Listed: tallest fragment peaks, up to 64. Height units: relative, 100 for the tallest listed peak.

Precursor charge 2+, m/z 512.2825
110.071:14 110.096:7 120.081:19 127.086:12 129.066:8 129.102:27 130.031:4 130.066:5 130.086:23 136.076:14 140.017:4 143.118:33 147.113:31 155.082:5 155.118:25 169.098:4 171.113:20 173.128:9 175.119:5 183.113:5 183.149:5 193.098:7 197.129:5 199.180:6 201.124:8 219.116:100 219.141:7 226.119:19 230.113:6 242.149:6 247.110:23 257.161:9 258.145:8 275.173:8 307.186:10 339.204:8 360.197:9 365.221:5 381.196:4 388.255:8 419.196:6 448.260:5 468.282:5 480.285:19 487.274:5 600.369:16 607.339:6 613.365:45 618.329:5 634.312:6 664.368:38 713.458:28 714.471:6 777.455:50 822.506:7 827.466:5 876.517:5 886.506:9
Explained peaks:
  129.102 y1-H2O
  130.086 y1-NH3
  147.113 y1
  183.113 b2-CH4SO
  219.116 a2
  247.110 b2
  360.197 b3
  419.196 internal IGTM[Oxidation]
  480.285 prec-CH4SO++
  600.369 y6-CH4SO
  607.339 y5
  664.368 y6
  713.458 y7-CH4SO
  777.455 y7
  876.517 y8
Candidate: M[Oxidation]VIGTM[Oxidation]LVK [99%]
Chemical formula: C44H82N10O13S2; Mass error: +0.0 ppm; Cleavages seen: 5 of 8; Neutral mass: 1022.550 Da; Order taken from the database: T5-V8

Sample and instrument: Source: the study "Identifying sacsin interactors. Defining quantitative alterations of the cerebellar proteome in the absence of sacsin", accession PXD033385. Organisms in this study: Homo sapiens and Mus musculus. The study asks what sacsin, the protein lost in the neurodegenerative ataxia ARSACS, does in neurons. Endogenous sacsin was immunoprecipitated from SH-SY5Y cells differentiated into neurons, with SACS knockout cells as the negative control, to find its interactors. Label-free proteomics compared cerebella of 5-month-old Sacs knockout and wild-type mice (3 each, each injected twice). Sample details: strain: C57BL/6; material: cerebellum; genotype: wild type; extract: whole tissue lysate (8 M urea); method: Orbitrap Exploris 480. Protein digestion was performed with trypsin. The fragmentation method was HCD.